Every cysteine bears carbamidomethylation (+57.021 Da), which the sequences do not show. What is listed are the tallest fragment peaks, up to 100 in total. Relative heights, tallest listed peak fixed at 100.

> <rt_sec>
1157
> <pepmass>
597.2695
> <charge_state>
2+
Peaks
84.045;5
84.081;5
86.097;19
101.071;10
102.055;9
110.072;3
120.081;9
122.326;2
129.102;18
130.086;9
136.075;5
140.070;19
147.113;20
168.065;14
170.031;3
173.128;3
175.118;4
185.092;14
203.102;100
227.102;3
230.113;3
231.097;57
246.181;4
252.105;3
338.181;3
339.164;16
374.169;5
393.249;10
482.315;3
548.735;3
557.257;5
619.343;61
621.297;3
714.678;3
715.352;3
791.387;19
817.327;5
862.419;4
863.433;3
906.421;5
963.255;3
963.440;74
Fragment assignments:
- y1 +K, 147.11
- y2 +V, 246.18
- y3 +F, 393.25
- y5 +PE, 619.34
- y7 +GD, 791.39
- y8 +D, 906.42
- y9 +G, 963.44
- b2 +TE, 231.10
- y1-H2O, 129.10
- y1-NH3, 130.09
- a2, 203.10
- internal PE, 227.10
- internal PEF, 374.17
- imm(E-H2O), 84.05
- imm(K-NH3), 84.08
- imm(E), 102.06
- imm(F), 120.08
ID: TEGDGDPEFVK
Confidence: secure
Not ruled out: none found
Calculated mass: 1192.5248 Da | Mass error: -0.3 ppm | Matched intensity: 73% | Bonds covered: 7 of 10 | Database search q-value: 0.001 | Stretches of unproven order: T1-E2, G5-D6, P7-E8

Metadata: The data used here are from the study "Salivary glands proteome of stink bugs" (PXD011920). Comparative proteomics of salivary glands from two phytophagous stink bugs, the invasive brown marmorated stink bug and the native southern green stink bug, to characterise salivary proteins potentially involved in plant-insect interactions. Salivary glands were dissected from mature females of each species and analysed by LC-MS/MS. Recorded for this sample: material: salivary glands (mature females); extract: soluble protein, trypsin digest. The protein sample was treated with trypsin for digestion. Measurements were performed with Q Exactive Plus as the instrument.